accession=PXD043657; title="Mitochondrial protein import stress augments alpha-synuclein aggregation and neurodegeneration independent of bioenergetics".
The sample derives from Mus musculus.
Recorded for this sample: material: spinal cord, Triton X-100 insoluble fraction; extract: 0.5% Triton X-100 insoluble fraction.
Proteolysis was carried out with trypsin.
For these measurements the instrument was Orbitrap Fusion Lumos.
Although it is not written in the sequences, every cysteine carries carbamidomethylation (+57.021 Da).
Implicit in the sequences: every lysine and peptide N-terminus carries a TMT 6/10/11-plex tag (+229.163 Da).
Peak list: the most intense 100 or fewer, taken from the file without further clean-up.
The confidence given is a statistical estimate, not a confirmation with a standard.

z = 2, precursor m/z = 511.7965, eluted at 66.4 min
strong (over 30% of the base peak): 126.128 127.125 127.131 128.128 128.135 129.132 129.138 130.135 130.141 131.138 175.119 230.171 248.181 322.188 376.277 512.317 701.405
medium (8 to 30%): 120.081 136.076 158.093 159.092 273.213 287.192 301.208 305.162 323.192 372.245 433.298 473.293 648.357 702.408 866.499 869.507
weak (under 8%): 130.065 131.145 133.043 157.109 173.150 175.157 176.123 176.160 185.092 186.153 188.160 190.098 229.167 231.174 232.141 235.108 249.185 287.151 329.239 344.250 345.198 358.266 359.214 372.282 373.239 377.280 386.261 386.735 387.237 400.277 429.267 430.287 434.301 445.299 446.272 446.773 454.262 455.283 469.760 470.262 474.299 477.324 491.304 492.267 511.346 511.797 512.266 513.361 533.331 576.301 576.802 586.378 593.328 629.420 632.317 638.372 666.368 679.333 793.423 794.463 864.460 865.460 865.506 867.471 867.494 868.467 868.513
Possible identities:
  AATLDFR (prob. 0.98)
Molecular formula: C43[13C]4H76N11[15N]O13; Calculated monoisotopic mass: 1021.5759 Da; Share of listed intensity explained: 72%; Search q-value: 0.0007; Order taken from the database: none
Ion assignments: 120.081 imm(F), 126.128 reporter ion, 127.125 reporter ion, 127.131 reporter ion, 128.128 reporter ion, 128.135 reporter ion, 129.132 reporter ion, 129.138 reporter ion, 130.135 reporter ion, 130.141 reporter ion, 131.138 reporter ion, 131.145 reporter ion, 157.109 y1-H2O, 158.093 y1-NH3, 175.119 y1, 176.123 y1 iso1, 230.171 intact tag, 231.174 intact tag iso1, 273.213 a1, 301.208 b1, 305.162 y2-NH3, 322.188 y2, 323.192 y2 iso1, 344.250 a2, 372.245 b2, 445.299 a3, 455.283 b3-H2O, 473.293 b3, 474.299 b3 iso1, 511.797 parent^2, 586.378 b4, 701.405 b5, 702.408 b5 iso1